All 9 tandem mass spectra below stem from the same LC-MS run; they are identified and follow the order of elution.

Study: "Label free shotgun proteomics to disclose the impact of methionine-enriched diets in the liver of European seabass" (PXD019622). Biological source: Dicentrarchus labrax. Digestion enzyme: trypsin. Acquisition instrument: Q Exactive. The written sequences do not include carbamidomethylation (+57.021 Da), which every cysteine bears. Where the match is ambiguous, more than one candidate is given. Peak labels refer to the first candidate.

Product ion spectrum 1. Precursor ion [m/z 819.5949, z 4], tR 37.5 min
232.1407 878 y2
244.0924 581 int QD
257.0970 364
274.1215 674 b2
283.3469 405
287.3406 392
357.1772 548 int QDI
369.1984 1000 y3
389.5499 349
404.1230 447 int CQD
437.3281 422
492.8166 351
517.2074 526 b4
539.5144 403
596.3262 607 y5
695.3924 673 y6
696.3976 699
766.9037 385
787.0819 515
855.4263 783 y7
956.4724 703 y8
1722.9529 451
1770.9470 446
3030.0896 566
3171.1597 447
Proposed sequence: LCQDINECETGEHQCTDTQTCVNIHGR - 0.90
Formula: C127H203N43O51S4
Residues the ladder does not order: L1-C2, Q3-D4, I5-Q19, N23-I24, G26-R27

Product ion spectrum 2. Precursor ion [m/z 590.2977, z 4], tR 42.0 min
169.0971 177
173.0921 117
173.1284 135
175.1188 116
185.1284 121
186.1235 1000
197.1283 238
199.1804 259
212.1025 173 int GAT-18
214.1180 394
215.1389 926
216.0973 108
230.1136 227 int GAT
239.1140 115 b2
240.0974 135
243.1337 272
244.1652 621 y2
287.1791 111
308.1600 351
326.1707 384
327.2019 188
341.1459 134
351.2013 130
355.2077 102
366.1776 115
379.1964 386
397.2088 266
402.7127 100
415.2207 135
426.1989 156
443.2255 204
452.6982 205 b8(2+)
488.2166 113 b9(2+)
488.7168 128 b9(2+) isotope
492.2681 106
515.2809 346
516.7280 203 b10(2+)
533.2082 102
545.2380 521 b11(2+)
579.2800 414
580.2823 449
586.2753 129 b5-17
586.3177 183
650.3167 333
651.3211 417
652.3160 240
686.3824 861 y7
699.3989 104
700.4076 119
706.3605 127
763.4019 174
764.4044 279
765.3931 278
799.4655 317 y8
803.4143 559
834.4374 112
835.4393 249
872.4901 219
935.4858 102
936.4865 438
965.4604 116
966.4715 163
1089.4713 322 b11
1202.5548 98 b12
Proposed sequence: HTHVQDGEAGGITQQIGATNVPK - 0.90
Formula: C99H160N32O35
Residues the ladder does not order: H1-T2, H3-E8, T13-Q15, G17-V21, P22-K23
Another precursor seems to contribute: EITALAPSTM[Oxidation]K/2 at m/z 589.31, with b2 243.1337, b4 415.2207, y5 579.2800, y6 650.3167, y7 763.4019, y8 834.4374, y9 935.4858

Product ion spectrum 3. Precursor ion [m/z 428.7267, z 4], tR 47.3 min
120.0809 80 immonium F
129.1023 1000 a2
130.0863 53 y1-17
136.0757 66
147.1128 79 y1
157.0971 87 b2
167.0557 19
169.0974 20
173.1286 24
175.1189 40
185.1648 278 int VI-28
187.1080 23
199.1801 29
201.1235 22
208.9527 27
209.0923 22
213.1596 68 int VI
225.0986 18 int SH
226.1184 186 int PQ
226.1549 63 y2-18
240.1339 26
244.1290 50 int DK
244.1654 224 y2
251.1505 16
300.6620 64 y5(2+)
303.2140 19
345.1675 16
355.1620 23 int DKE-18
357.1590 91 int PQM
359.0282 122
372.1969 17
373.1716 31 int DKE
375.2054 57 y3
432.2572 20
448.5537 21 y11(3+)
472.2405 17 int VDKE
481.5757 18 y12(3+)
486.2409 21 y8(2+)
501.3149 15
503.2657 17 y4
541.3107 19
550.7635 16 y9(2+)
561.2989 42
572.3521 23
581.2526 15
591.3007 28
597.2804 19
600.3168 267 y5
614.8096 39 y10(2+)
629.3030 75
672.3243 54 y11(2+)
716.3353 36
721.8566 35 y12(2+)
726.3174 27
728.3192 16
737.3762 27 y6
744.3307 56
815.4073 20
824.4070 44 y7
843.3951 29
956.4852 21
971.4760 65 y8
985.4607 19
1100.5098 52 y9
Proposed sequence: GVIVDKEFSHPQMPK - 0.99
Formula: C77H122N20O22S
Residues the ladder does not order: G1-V2

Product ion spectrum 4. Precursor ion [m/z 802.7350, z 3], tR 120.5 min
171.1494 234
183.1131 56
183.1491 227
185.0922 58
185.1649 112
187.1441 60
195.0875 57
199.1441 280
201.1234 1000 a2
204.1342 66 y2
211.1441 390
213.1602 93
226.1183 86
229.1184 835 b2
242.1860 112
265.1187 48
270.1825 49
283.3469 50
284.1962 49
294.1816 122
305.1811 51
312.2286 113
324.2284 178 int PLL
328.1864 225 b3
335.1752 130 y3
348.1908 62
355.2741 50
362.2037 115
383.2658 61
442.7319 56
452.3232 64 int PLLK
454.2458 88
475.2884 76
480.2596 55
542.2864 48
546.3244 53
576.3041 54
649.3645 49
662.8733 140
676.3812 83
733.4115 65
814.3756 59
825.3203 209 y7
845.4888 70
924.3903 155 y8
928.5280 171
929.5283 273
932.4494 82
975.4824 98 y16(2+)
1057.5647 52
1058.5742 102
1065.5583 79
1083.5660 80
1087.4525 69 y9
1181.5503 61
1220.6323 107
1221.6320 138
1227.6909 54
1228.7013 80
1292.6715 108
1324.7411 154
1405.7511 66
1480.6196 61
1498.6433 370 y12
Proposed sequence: DIVEPLLKPQWYVNCTDMGK - 0.90
Formula: C108H168N26O32S2
Residues the ladder does not order: D1-I2, P5-K8, P9-W11, N14-D17, G19-K20

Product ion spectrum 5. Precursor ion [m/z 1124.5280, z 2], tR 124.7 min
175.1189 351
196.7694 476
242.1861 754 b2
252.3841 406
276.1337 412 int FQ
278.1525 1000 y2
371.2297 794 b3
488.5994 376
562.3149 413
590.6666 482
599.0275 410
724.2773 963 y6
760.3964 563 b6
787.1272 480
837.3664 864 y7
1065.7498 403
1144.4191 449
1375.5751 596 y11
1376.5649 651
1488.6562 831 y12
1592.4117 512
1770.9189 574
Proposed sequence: IKENFQLFDFELSEDDMK - 0.90
Formula: C101H150N22O34S
Residues the ladder does not order: I1-K2, N4-Q6, F8-E11, S13-D16, M17-K18

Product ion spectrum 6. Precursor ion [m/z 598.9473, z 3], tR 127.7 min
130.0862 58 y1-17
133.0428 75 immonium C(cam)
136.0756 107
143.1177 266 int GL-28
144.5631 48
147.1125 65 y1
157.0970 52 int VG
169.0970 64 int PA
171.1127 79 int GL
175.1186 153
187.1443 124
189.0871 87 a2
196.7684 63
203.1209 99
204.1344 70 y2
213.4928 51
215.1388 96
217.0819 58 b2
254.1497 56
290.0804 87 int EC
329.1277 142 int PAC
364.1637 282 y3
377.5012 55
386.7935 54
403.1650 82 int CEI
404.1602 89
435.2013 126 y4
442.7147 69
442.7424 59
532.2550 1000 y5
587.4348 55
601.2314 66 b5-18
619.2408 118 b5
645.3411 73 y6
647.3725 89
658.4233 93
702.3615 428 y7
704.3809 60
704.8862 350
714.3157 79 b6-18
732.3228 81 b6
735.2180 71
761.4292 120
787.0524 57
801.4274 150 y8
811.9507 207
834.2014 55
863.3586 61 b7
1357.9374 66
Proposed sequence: SECEILMMVGLPACGK - 0.99
Formula: C74H127N19O24S4
Residues the ladder does not order: S1-E2, C3-I5

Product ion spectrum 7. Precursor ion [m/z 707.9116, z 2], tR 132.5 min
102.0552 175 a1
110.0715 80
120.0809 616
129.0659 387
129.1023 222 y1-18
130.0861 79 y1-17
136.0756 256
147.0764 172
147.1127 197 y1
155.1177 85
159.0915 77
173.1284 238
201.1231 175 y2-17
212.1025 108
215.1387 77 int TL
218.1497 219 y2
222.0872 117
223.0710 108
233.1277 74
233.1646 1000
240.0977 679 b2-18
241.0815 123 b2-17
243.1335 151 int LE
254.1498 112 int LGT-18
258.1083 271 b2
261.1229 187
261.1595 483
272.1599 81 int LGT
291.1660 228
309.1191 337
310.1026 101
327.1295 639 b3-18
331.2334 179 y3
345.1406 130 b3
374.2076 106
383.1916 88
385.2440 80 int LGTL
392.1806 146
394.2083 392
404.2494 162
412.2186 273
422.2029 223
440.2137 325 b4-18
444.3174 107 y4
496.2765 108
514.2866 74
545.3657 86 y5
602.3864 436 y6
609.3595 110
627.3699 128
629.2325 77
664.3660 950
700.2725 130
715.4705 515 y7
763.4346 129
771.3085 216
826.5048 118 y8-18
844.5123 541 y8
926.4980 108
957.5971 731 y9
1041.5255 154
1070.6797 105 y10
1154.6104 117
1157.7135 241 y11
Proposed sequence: EQSILELGTLLAK - 0.99
Formula: C63H111N15O21
Residues the ladder does not order: E1-Q2

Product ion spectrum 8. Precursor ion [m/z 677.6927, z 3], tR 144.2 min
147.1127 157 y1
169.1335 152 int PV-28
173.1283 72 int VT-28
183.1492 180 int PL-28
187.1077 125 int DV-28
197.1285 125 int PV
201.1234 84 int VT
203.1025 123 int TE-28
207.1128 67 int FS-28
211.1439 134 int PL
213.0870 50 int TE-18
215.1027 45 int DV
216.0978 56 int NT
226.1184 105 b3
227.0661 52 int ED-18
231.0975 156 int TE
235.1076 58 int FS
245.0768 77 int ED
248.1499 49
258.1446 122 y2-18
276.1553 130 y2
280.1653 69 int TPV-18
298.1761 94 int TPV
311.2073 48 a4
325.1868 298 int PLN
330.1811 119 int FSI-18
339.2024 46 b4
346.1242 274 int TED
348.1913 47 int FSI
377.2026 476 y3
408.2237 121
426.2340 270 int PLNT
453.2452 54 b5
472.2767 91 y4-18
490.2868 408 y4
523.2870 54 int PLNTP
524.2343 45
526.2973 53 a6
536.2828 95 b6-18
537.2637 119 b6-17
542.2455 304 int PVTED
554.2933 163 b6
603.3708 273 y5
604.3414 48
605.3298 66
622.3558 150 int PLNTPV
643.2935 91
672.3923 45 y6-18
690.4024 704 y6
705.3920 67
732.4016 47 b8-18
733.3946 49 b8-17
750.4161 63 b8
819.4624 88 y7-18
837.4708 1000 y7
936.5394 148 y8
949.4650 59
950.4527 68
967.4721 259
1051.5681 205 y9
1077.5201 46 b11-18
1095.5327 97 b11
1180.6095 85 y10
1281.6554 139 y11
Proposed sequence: GAPLNTPVTEDVFSILTEK - 0.99
Formula: C91H147N21O31
Residues the ladder does not order: G1-P3, P7-V8

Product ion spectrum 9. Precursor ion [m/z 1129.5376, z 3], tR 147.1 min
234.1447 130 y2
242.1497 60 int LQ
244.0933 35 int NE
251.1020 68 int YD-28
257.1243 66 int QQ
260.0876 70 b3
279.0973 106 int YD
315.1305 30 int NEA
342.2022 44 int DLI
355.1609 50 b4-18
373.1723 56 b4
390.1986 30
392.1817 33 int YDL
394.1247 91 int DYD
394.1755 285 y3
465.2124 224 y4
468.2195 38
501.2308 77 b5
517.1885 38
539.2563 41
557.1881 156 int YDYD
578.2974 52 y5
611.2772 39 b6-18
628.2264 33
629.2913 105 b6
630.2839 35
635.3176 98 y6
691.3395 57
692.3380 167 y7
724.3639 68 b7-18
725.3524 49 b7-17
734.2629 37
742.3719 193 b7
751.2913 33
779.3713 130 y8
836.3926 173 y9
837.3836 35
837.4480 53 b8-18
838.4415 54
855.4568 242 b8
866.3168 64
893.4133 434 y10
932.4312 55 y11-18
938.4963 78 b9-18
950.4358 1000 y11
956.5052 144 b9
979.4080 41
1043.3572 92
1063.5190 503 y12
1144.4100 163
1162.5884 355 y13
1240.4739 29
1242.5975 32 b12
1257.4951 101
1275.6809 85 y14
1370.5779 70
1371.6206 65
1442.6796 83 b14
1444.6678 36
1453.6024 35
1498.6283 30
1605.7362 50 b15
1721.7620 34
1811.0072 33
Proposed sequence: DGSLQQLLTGDNEAYDYDLIVIGGGSGGLACSK - 0.99
Formula: C144H228N38O54S
Residues the ladder does not order: D1-S3, G10-N12, E13-A14, D16-L19, S32-K33